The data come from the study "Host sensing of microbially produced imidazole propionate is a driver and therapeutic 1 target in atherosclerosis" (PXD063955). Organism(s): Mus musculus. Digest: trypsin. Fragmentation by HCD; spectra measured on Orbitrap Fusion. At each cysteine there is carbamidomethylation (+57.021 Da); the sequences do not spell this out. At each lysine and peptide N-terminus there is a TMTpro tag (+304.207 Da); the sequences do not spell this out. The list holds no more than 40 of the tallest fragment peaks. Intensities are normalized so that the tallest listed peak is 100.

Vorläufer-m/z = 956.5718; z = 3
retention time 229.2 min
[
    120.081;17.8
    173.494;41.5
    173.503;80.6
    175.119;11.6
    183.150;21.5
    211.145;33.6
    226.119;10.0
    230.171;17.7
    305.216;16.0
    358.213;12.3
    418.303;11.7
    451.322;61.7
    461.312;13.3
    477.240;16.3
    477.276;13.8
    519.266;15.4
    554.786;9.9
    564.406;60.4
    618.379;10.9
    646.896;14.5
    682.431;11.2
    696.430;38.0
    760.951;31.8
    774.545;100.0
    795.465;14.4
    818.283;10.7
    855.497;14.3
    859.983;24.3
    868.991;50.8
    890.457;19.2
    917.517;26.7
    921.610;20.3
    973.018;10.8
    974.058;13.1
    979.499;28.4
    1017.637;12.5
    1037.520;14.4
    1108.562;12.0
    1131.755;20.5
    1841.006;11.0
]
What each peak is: y1 451.322, y2 564.406, y4 774.545, y5 921.610, y5^2+ 461.312, y7 1131.755, b1 418.303, b5^2+ 618.379, b6^2+ 646.896, b7^2+ 696.430, b8^2+ 760.951, b10^2+ 868.991, b11^2+ 917.517, b12^2+ 974.058, b9-H2O^2+ 795.465, b10-H2O^2+ 859.983, internal-PL-CO 183.150, internal-PL 211.145, internal-PLF 358.213, Imm-F 120.081, whole tag 305.216
ID: LKQEQGVESEPLFPILK
Confidence: confident
Modifications: only the fixed ones; Calculated monoisotopic mass: 2866.6990 Da; Protein match: Splicing factor Cactin (Cactin, Q9CS00); Position in protein: 490-506; Measured neutral mass: 2866.694 Da